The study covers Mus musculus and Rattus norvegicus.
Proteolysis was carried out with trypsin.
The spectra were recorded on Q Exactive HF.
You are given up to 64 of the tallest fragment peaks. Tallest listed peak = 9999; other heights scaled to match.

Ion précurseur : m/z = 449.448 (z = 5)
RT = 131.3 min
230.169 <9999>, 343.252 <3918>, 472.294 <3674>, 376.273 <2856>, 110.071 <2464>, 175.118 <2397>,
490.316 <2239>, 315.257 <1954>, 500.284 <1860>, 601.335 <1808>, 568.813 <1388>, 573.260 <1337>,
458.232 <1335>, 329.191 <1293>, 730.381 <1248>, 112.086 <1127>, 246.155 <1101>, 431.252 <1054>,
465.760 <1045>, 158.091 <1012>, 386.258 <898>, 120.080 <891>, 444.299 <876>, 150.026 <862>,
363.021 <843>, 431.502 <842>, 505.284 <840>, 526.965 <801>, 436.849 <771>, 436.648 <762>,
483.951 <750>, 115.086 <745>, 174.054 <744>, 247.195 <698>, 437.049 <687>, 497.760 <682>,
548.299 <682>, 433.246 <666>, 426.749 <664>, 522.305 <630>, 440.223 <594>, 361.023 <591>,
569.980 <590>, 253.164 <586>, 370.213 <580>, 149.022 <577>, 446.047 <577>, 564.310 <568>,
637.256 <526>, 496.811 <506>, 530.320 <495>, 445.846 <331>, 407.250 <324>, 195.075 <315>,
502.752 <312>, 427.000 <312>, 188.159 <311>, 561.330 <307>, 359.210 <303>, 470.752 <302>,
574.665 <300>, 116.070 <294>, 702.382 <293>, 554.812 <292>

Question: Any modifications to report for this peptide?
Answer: Yes, modified as follows: a TMT 6/10/11-plex tag on the N-terminus, a TMT 6/10/11-plex tag on K9 and oxidation on M12.

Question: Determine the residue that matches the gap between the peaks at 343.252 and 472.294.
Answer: Delta = 129.042; match: glutamate (E) (residue mass 129.043).

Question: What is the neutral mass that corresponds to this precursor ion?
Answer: Applying (m/z − 1.00728) × 5 yields 2242.204 Da.

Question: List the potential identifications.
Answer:
  [TMT6plex]-LEEEIRHLK[TMT6plex]DEM[Oxidation]AR (99%)

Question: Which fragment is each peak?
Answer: whole tag at 230.169, b(1) at 343.252, b(2) at 472.294, Imm-H at 110.071, y(1) at 175.118, a(1) at 315.257, b(6)^2+ at 500.284, b(3) at 601.335, b(7)^2+ at 568.813, y(5)-CH4SO at 573.260, y(4)-CH4SO at 458.232, y(3)-CH4SO at 329.191, b(4) at 730.381, Imm-R-NH3 at 112.086, y(2) at 246.155, y(6)-CH4SO^2+ at 465.760, y(1)-NH3 at 158.091, a(2) at 444.299, y(10)^3+ at 505.284, precursor-CH4SO^5+ M+1 at 436.849, precursor-CH4SO^5+ at 436.648, precursor-CH4SO^5+ M+2 at 437.049, y(6)^2+ at 497.760, y(11)^3+ at 548.299, precursor-NH3^5+ at 446.047, y(5) at 637.256, precursor-H2O^5+ at 445.846, internal IRH at 407.250, b(10)^3+ at 574.665, a(4) at 702.382

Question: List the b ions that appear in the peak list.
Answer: b1, b2, b3, b4, b6, b7 and b10.